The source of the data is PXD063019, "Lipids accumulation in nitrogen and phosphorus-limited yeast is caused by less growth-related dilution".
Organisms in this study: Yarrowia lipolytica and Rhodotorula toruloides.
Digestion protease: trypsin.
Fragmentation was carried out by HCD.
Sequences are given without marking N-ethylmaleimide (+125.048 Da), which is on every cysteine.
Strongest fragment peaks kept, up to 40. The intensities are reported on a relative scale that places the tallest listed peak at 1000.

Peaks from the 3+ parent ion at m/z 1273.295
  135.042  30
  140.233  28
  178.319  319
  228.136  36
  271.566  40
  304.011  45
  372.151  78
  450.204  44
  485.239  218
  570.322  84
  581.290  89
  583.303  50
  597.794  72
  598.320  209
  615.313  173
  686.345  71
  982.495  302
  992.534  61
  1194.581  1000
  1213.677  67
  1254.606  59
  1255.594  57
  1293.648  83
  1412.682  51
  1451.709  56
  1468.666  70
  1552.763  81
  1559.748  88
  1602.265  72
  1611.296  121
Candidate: INAADIPPTVTWGTSPEDTVSITGTVPDPAQAPNDAAK
Probability correct: 90%
Modifications: none
Chemical formula: C166H261N43O60
Cleavages seen: 11 of 37
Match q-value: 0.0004
Species: Rhodotorula toruloides
Residues the ladder does not order: I1-N2, A3-D5, P7-V10, T11-I22, G24-T25, P27-D28, P29-Q31, P33-K38
Explained peaks:
- y12, 1194.58
- y10, 982.50
- b5, 485.24
- b6, 598.32
- y6, 615.31
- b6-17, 581.29
- a6, 570.32
- y13, 1293.65
- y16, 1552.76
- int. NAAD, 372.15
- y32-17(2+), 1602.27
- y12(2+), 597.79
- y7, 686.35
- b10, 992.53
- y15, 1451.71
- b2, 228.14